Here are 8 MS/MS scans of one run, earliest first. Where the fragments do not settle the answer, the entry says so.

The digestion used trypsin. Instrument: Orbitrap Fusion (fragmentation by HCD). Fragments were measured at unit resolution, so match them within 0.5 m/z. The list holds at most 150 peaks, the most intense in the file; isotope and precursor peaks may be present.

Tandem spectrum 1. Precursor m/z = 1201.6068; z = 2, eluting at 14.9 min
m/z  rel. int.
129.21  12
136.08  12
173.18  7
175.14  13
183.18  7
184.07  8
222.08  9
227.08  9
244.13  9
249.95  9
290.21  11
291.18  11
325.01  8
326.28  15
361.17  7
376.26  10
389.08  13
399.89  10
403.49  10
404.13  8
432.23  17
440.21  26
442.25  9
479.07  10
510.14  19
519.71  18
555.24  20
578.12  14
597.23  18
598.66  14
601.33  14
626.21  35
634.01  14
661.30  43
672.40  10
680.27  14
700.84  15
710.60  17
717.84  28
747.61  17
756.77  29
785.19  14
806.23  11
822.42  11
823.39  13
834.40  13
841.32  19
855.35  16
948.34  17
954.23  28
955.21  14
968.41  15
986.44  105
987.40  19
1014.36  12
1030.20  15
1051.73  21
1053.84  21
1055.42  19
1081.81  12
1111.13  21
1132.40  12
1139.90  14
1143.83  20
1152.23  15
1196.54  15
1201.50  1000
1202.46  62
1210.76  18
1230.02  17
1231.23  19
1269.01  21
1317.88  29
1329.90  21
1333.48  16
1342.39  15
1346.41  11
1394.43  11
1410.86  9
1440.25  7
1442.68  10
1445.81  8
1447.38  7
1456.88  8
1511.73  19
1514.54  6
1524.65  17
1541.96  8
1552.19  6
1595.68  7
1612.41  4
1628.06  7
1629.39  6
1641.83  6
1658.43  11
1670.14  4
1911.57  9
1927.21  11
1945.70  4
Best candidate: unidentified

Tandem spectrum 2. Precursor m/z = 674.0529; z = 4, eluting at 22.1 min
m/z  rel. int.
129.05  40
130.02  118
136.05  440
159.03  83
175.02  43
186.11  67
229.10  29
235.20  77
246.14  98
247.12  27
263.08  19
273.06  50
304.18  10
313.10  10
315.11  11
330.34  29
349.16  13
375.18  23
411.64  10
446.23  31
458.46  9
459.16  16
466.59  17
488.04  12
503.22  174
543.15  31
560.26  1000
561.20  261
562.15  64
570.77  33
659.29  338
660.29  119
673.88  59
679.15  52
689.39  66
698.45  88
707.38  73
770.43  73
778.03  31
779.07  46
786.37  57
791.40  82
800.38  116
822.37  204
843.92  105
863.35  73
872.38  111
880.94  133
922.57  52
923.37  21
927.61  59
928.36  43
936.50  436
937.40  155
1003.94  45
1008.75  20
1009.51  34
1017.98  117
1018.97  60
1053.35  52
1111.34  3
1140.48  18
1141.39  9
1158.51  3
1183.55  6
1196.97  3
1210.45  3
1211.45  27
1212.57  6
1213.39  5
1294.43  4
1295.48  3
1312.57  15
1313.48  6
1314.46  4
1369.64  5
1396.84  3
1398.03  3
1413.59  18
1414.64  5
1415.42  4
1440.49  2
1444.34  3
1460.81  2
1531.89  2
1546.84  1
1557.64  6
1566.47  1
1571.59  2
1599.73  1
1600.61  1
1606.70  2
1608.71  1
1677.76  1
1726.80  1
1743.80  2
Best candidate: none found

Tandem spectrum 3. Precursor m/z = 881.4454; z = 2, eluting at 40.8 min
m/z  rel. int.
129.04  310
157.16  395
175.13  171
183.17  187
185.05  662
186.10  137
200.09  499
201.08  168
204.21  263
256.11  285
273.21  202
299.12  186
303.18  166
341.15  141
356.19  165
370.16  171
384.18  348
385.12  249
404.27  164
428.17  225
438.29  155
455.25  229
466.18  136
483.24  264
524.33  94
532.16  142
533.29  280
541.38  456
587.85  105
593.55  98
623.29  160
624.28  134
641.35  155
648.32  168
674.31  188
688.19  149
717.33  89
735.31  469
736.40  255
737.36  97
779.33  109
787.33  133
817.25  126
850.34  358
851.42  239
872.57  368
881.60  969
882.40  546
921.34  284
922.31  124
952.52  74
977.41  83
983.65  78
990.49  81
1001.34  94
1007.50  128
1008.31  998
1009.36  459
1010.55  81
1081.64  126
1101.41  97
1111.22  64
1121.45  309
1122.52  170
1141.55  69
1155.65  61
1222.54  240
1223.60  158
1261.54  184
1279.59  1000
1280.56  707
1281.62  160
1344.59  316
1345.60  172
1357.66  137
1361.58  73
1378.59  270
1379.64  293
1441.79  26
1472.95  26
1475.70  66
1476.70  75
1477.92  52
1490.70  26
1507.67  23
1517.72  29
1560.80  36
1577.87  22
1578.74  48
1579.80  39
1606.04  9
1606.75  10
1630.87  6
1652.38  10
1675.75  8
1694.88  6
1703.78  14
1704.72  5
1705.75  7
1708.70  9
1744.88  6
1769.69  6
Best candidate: no reliable match

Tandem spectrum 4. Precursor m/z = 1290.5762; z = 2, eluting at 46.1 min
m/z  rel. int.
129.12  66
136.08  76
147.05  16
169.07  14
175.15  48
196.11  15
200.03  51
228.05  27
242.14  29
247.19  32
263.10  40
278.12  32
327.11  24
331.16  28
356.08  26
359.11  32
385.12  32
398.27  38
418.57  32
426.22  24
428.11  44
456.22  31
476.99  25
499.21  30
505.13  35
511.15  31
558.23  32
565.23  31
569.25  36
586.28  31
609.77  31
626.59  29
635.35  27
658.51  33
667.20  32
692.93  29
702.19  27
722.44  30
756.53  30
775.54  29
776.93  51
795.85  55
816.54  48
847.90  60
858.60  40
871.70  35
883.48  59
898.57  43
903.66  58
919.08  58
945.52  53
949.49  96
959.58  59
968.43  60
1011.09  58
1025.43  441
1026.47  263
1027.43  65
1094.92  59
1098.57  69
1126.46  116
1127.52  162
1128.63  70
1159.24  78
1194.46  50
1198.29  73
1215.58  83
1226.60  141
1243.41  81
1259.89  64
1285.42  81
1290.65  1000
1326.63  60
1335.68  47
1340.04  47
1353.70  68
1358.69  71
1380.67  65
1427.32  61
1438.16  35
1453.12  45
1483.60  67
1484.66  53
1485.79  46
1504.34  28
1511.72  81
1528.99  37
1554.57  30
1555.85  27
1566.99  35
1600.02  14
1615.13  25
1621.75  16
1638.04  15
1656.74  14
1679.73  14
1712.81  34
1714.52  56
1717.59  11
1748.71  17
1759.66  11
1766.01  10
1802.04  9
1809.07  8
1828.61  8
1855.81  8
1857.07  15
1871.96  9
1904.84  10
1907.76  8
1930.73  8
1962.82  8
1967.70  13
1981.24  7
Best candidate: unassigned

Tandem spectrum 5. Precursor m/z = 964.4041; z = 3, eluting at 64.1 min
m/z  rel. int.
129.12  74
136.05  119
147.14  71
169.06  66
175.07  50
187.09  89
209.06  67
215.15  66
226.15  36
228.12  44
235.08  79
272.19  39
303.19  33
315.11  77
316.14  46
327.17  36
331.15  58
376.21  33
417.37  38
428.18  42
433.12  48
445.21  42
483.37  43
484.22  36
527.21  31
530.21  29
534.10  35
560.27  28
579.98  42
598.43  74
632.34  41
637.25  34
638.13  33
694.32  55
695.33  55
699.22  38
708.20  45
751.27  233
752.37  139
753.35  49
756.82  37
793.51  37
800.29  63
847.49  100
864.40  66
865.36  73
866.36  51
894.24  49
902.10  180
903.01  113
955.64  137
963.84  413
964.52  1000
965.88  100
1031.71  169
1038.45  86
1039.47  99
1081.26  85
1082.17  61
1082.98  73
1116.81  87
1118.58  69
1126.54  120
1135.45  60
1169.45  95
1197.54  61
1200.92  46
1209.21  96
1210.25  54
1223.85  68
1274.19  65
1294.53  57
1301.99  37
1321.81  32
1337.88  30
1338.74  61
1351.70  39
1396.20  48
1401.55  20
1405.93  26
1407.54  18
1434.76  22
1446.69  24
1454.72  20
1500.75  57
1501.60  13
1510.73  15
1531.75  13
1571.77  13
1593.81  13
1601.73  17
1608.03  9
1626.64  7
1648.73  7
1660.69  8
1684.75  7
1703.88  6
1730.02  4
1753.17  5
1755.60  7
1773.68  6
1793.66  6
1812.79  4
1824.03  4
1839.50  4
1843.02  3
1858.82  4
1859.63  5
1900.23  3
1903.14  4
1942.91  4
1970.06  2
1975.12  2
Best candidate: no reliable match

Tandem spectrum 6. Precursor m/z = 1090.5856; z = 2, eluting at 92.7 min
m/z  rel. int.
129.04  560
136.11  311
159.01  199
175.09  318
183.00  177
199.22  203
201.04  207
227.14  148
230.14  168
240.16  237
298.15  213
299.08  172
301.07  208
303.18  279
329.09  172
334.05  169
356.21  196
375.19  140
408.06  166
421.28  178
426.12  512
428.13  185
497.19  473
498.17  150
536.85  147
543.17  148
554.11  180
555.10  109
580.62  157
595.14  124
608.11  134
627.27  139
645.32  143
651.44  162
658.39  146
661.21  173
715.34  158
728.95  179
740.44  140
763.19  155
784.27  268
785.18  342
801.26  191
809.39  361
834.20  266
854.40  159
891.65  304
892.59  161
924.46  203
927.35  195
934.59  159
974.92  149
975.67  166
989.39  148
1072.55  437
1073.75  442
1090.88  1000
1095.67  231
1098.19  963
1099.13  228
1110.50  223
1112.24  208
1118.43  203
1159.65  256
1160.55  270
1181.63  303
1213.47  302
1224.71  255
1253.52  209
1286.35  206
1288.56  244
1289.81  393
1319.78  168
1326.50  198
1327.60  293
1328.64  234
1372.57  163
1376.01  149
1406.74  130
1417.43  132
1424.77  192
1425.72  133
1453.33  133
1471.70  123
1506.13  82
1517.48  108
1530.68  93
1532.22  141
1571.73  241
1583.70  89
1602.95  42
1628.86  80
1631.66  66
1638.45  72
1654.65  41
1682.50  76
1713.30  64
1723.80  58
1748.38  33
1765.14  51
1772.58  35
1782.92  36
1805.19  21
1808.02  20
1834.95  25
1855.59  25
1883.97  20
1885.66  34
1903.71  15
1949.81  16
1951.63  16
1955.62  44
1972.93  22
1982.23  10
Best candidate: unassigned

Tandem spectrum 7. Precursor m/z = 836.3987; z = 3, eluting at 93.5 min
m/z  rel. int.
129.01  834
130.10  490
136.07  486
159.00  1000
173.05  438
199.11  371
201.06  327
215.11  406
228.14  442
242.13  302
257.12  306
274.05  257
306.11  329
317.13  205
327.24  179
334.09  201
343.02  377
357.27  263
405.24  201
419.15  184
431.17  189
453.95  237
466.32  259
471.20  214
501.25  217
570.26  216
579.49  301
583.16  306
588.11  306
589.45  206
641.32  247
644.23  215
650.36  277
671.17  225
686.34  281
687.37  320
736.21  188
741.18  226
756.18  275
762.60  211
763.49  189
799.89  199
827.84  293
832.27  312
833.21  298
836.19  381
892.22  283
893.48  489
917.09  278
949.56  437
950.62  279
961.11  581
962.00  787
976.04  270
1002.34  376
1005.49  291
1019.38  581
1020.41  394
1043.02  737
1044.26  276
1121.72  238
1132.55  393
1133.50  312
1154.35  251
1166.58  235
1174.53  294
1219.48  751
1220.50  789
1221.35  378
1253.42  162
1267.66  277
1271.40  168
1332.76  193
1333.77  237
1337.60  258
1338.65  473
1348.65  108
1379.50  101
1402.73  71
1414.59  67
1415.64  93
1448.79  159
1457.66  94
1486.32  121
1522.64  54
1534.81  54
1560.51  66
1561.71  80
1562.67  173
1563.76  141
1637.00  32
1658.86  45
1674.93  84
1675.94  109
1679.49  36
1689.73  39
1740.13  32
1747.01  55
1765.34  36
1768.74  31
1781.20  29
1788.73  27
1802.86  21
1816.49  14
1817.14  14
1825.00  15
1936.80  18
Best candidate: not identified

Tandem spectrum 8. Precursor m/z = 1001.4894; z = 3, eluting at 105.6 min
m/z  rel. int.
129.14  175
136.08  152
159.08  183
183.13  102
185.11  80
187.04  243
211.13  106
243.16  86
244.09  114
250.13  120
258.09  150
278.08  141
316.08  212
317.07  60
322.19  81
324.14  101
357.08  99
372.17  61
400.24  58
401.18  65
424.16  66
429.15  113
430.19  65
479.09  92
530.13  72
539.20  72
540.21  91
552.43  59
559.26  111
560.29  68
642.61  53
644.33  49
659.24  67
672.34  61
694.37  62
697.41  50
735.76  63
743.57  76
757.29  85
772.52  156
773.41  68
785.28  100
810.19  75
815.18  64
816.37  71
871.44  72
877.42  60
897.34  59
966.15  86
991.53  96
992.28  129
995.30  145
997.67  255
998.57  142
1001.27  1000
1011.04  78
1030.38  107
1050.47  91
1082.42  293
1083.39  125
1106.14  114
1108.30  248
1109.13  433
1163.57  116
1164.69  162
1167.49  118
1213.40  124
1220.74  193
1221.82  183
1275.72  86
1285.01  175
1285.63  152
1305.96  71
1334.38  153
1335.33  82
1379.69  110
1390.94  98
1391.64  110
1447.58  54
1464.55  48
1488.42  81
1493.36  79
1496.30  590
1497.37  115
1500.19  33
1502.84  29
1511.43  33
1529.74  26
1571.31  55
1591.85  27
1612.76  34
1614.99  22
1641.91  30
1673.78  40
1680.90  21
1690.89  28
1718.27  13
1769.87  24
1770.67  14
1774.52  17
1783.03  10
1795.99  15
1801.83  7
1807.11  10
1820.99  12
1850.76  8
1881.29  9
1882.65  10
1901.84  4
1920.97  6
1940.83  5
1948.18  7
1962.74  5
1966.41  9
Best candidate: no confident match